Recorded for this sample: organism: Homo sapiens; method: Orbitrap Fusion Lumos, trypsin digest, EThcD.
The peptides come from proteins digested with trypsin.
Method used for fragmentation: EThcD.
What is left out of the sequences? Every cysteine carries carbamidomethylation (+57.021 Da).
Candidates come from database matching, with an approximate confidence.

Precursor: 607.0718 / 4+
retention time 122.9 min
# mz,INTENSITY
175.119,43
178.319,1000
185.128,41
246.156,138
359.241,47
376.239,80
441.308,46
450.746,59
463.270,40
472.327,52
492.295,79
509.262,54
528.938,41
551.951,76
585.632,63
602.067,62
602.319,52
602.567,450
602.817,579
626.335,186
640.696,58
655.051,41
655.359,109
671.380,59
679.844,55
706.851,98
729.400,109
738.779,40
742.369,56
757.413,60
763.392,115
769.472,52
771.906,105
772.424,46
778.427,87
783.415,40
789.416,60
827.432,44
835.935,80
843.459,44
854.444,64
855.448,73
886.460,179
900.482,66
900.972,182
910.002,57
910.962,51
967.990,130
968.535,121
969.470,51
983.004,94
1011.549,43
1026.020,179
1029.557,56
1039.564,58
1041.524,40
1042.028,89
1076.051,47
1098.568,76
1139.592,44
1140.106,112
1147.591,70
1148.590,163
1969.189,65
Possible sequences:
#1 MKVSYDIDKNFAIGATYFLTK (confidence 45%)
#2 MKVSYDIDKNFALGATYFLTK (confidence 45%)
Leucine and isoleucine cannot be told apart here.
Measured neutral mass: 2424.258 Da
Peak assignments, assuming the first: 185.128 is AI internal | 376.239 is c3 | 450.746 is y8++ | 463.270 is c4 | 492.295 is z4 | 509.262 is b13+++ | 551.951 is b15+++ | 585.632 is b16+++ | 602.567 is parent-H2O++++ | 602.817 is parent-NH3++++ | 626.335 is c5 | 655.359 is z5 | 671.380 is y5 | 679.844 is c11++ | 706.851 is b12++ | 729.400 is z13++ | 757.413 is z6+H | 763.392 is b13++ | 771.906 is c13++ | 772.424 is y6 | 835.935 is c15++ | 843.459 is y7 | 854.444 is c7 | 886.460 is c16++ | 900.482 is y8 | 900.972 is z16++ | 967.990 is c17++ | 969.470 is c8 | 1026.020 is z18++ | 1041.524 is c18++ | 1042.028 is c18++ M+1 | 1139.592 is z20++ | 1148.590 is c20++